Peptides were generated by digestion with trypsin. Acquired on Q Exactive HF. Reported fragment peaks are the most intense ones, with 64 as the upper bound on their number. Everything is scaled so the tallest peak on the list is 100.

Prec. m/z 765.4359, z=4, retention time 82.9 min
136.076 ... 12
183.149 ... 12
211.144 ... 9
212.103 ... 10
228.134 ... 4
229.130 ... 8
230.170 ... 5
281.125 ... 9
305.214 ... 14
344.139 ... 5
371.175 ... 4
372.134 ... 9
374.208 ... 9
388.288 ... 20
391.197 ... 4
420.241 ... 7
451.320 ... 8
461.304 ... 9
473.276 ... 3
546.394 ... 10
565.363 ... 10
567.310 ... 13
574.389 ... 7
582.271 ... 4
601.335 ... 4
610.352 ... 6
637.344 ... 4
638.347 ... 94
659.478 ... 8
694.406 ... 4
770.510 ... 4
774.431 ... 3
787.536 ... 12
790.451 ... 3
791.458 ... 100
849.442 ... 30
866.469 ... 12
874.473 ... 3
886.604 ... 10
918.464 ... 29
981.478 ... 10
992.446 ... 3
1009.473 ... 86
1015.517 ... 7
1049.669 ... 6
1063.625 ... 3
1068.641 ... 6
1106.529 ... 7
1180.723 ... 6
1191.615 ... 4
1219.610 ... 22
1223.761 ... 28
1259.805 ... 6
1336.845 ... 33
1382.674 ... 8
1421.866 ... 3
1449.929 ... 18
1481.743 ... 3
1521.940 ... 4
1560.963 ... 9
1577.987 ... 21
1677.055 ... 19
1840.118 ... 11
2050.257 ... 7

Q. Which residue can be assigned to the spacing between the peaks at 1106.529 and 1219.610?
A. Gap of 113.081 observed, consistent with residue mass 113.084 for leucine or isoleucine (L/I).

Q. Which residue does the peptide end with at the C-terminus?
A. Lysine (K)

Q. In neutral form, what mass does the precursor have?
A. 3057.714 Da, obtained as 4 × (m/z − 1.00728).

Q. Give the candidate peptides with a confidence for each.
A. (tmtpro)-DFAPNC(cam)PLYVQILK(tmtpro)PENK(tmtpro) 99%

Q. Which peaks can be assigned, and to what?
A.
m/z 791.458: y_4
m/z 638.347: b_3
m/z 1009.473: b_6
m/z 1336.845: y_6
m/z 849.442: b_5
m/z 1223.761: y_5
m/z 1219.610: b_8
m/z 1577.987: y_8
m/z 1677.055: y_9
m/z 1449.929: y_7
m/z 305.214: cleaved tag
m/z 567.310: b_2
m/z 183.149: internal PL-CO
m/z 787.536: internal QILK(tmtpro)
m/z 136.076: Y immonium
m/z 1840.118: y_10
m/z 981.478: a_6
m/z 212.103: internal PN
m/z 546.394: internal LK(tmtpro)
m/z 565.363: y_2
m/z 1560.963: y_8-NH3
m/z 374.208: internal PLY
m/z 211.144: internal PL
m/z 372.134: internal PNC(cam)
m/z 659.478: internal ILK(tmtpro)
m/z 1382.674: b_9
m/z 451.320: y_1
m/z 2050.257: y_12
m/z 420.241: b_1
m/z 1106.529: b_7
m/z 610.352: a_3
m/z 694.406: y_3
m/z 371.175: internal C(cam)PL
m/z 601.335: internal PLYVQ
m/z 391.197: internal YVQ
m/z 582.271: internal PNC(cam)PL
m/z 228.134: internal VQ
m/z 1191.615: a_8
m/z 992.446: b_6-NH3
m/z 1481.743: b_10
m/z 473.276: internal PLYV
m/z 774.431: y_4-NH3